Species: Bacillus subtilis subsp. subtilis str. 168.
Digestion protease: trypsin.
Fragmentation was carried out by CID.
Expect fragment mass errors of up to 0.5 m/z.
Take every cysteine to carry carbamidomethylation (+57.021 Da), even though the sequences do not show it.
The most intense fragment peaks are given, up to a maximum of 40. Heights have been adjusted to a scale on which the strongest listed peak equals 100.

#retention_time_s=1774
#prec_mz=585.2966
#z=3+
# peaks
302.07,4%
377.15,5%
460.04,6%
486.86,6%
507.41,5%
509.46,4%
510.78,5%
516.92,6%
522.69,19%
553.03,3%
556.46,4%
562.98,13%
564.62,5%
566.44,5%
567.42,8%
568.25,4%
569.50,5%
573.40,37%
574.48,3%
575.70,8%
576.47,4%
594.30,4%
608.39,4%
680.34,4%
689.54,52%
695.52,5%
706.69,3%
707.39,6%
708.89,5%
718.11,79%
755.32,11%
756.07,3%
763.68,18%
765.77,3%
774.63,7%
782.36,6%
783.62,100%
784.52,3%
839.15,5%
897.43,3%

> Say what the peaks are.
507.41 = y4+ | 608.39 = y5+ +T | 695.52 = y6+ +S | 782.36 = y7+ +S | 897.43 = y8+ +D | 562.98 = y10++ +KV | 689.54 = y13++ +PGV | 718.11 = y14++ +G | 783.62 = y15++ +M | 522.69 = y15+++ | 377.15 = b4+ | 486.86 = b10++ | 755.32 = b15++

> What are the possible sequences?
STMGPGVKVDSSTFNVK
Probability: 99%
Competing matches: none found

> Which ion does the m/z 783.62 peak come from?
The signal at m/z 783.62 is annotated y15++: the last 15 residues (MGPGVKVDSSTFNVK), charge 2+.

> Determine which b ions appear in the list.
b4, b10 and b15.

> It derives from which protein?
Large ribosomal subunit protein uL1 (rplA, Q06797), residues 216 to 232.

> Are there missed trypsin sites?
1 missed, following K8.